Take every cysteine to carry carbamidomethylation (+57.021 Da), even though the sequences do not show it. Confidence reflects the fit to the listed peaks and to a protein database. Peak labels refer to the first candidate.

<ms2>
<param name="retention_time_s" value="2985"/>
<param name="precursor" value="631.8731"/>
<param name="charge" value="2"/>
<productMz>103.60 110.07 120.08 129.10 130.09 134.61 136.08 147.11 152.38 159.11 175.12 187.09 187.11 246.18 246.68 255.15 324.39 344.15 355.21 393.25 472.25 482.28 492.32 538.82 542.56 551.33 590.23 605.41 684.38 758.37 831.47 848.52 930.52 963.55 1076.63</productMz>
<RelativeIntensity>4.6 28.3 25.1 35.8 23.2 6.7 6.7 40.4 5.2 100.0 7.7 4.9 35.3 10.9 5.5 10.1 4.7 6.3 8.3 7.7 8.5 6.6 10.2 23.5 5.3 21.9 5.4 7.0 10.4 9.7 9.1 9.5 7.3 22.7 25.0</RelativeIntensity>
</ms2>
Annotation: 120.08 (F immonium), 129.10 (y1-H2O), 130.09 (y1-NH3), 147.11 (y1), 159.11 (a2), 187.11 (b2), 246.18 (y2), 344.15 (LDD internal), 393.25 (y3), 482.28 (y8^2), 492.32 (y4), 538.82 (y9^2), 605.41 (y5), 848.52 (y7), 963.55 (y8), 1076.63 (y9)
Candidate: SVLDDKLVFVK
Match probability: 0.99
Precursor error: +2.7 ppm
Matched intensity: 70%
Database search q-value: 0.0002
Species: Homo sapiens
Neutral mass: 1261.732 Da
Stretches of unproven order: S1-V2, D5-K6

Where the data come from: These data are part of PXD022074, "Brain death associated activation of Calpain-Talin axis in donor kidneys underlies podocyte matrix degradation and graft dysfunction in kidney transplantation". Species: Homo sapiens. Experimental condition: run type: fraction series; material: kidney cortex biopsy, pooled; fraction: gel slice 07. Proteins were proteolysed with trypsin. The data come from Q Exactive HF.